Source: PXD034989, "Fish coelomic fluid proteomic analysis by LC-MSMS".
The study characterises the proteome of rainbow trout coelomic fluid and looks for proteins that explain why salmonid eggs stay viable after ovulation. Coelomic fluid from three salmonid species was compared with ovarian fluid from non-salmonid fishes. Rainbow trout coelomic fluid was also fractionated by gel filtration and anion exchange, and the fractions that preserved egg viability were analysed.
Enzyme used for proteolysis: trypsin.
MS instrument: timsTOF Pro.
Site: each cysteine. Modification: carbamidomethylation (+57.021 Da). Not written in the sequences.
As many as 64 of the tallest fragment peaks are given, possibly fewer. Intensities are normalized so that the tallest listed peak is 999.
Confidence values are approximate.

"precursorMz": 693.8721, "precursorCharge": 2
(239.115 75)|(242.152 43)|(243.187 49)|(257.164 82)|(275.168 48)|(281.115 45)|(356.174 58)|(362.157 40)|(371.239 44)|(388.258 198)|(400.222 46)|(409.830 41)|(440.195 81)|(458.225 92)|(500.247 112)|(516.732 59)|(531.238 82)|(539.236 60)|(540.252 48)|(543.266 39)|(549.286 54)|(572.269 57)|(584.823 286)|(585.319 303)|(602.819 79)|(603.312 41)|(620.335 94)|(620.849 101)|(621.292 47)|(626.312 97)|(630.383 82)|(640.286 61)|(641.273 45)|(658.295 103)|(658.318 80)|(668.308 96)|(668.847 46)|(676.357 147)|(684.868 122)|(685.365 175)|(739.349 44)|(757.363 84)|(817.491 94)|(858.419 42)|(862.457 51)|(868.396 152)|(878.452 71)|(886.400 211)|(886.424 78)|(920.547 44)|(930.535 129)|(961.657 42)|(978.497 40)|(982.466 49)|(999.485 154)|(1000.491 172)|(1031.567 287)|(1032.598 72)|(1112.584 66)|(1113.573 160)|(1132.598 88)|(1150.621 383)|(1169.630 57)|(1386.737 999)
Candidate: FAHTNSVELLQK (99%)
Mods: none
Mass error: -0.5 ppm
Matched intensity: 60%
Cleavages seen: 9 of 11
Precursor neutral mass: 1385.730 Da
Fragment matches:
239.115 int. HT
242.152 int. LQ
275.168 y2
356.174 b3
388.258 y3
500.247 b9++
584.823 y10++
620.335 y11++
630.383 y5
640.286 b6-H2O
641.273 b6-NH3
658.295 b6
684.868 prec-H2O++
685.365 prec-NH3++
739.349 b7-H2O
757.363 b7
868.396 b8-H2O
886.400 b8
930.535 y8
982.466 b9-NH3
999.485 b9
1000.491 b9 M+1
1031.567 y9
1112.584 b10
1150.621 y10-H2O
1386.737 prec